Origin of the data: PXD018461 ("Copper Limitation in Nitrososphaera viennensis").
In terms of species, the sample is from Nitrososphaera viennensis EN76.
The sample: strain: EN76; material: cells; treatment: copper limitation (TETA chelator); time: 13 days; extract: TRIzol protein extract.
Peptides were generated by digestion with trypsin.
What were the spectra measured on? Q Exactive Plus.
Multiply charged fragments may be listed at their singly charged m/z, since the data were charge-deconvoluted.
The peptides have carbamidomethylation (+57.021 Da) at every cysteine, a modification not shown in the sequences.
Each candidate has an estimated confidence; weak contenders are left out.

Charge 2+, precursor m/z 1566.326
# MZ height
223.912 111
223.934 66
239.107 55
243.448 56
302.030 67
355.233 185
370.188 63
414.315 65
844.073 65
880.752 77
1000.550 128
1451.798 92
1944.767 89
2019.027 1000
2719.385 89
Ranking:
1) IIQIFQEAGLPDGALNMVFGSGGTVGAEIVK 60%
Explained peaks: b3 355.233, b9 1000.550, y21 2019.027